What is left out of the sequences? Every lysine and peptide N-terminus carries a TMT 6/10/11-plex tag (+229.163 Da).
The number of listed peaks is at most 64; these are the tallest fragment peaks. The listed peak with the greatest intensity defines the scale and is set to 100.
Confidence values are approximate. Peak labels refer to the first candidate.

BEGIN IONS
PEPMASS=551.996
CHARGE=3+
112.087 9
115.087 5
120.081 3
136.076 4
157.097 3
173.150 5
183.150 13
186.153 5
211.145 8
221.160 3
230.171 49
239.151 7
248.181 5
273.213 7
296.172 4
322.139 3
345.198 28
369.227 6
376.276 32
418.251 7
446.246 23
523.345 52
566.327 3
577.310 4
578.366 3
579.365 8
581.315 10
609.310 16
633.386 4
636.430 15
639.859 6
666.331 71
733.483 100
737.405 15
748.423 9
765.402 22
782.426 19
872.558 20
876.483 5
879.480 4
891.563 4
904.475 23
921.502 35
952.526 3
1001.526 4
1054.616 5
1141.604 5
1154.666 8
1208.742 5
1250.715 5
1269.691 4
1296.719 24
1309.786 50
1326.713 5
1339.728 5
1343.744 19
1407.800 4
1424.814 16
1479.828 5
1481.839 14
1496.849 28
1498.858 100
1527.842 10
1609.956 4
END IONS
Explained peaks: imm(R-NH3) at 112.09 | imm(F) at 120.08 | imm(Y) at 136.08 | internal GV at 157.10 | internal PL-CO at 183.15 | internal PL at 211.15 | cleaved tag at 230.17 | internal TYG at 322.14 | b1 at 345.20 | y1 at 376.28 | a2 at 418.25 | b2 at 446.25 | y2 at 523.35 | b8 2+ at 566.33 | a3 at 581.32 | b3 at 609.31 | y3 at 636.43 | b9 2+ at 639.86 | b4 at 666.33 | y4 at 733.48 | a5 at 737.41 | b5 at 765.40 | y5-NH3 at 872.56 | b6-NH3 at 904.48 | b6 at 921.50 | b7-NH3 at 1001.53 | y8 at 1208.74 | y9 at 1309.79
Candidates, best first:
  DTYGVRPLFK [0.99]
Calculated monoisotopic mass: 1652.9656 Da | Matched intensity: 63% | Source protein: Asparagine synthetase [glutamine-hydrolyzing] (ASNS, A0A8P0PR34) | Protein positions: 139-148 | Neutral mass: 1652.966 Da

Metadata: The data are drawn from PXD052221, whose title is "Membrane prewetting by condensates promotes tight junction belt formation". The analysed material came from Canis lupus familiaris. Sample details: strain: MDCK-II. For digestion, trypsin was used. Instrument for these spectra: Orbitrap Fusion Lumos.